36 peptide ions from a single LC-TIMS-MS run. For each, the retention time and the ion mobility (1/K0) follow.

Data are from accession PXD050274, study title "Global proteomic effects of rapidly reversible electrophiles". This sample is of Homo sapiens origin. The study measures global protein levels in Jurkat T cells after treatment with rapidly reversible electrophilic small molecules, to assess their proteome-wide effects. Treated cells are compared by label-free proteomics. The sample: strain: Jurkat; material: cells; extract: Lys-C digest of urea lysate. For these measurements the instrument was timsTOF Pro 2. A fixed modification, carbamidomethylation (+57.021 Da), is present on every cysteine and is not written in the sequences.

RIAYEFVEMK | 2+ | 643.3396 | 29.7 min | 0.978
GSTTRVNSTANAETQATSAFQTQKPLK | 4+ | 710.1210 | 24.7 min | 0.961
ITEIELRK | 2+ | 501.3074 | 21.7 min | 0.849
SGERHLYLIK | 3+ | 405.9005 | 21.8 min | 0.748
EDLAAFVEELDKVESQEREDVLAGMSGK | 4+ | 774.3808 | 49.2 min | 0.974
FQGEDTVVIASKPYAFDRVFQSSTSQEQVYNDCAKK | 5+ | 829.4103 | 35.3 min | 1.039
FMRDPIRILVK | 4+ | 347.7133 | 30.8 min | 0.724
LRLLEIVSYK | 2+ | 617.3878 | 35.9 min | 0.935
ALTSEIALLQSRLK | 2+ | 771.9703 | 37.9 min | 1.109
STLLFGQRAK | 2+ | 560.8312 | 24.2 min | 0.923
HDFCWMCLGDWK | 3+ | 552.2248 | 41.6 min | 0.820
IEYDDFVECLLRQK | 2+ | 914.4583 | 43.6 min | 1.165
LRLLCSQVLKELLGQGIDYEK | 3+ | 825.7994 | 44.3 min | 1.048
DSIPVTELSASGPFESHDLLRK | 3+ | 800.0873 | 36.0 min | 0.978
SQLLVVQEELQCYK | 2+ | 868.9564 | 37.7 min | 1.095
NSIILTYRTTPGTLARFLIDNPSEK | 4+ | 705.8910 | 41.2 min | 1.002
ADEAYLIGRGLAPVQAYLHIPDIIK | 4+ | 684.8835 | 47.7 min | 0.949
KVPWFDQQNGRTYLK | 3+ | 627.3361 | 28.7 min | 0.887
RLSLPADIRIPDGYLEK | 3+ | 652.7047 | 36.9 min | 0.961
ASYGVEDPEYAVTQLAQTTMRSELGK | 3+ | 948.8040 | 45.1 min | 1.139
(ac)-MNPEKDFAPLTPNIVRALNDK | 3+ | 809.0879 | 43.0 min | 1.055
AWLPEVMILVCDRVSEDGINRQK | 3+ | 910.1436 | 46.1 min | 1.061
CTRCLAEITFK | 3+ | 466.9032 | 27.8 min | 0.758
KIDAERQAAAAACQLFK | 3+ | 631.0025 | 31.8 min | 0.853
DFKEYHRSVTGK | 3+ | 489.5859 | 16.0 min | 0.768
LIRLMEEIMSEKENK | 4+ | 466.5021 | 35.0 min | 0.794
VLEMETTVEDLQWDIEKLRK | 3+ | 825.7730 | 44.4 min | 1.021
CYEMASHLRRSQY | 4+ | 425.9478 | 20.7 min | 0.750
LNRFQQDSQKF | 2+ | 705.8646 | 21.8 min | 0.986
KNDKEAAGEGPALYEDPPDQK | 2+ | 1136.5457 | 21.1 min | 1.181
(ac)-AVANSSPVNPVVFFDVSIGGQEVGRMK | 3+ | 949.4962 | 51.2 min | 1.161
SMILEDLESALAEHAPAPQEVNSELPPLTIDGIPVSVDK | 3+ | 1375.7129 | 53.2 min | 1.197
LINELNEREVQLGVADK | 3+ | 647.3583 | 30.6 min | 0.857
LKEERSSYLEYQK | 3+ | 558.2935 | 19.6 min | 0.859
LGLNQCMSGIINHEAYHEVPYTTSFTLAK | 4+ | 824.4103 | 38.8 min | 0.985
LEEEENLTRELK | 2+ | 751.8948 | 25.8 min | 1.042